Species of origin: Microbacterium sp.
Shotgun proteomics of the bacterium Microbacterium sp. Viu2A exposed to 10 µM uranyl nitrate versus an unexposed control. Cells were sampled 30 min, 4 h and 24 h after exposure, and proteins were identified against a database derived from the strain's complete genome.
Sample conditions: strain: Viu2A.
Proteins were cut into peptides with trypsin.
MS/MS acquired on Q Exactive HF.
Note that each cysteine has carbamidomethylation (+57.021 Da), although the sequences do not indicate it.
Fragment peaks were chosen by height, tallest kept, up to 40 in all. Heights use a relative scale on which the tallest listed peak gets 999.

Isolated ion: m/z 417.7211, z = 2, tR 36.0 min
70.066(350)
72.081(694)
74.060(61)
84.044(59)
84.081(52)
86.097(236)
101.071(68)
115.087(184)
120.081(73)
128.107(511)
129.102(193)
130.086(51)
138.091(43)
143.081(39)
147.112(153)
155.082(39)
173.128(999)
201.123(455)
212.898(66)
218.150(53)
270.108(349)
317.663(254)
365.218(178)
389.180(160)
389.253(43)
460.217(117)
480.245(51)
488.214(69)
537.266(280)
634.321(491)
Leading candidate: VTPGDFAK
Estimated confidence: secure
Next best: n/a
Modified residues: none
Elemental formula: C38H59N9O12
Error: -0.8 ppm
Explained intensity: 76%
Bonds covered: 6 of 7
Protein: 4-aminobutyrate aminotransferase (gabT, A0A4Y4B4Y3)
Location: 125-132
Neutral mass: 833.428 Da
Residues the ladder does not order: V1-T2
What each peak is:
a2: 173.128
imm. V: 72.081
y6: 634.321
b2: 201.123
imm. P: 70.066
int(PGD): 270.108
y5: 537.266
y6(2+): 317.663
y1-H2O: 129.102
y3: 365.218
y1: 147.112
imm. F: 120.081
int(PGDFA): 488.214
imm. T: 74.060
y2: 218.150
imm. K-NH3: 84.081
y4: 480.245
y1-NH3: 130.086
int(PG): 155.082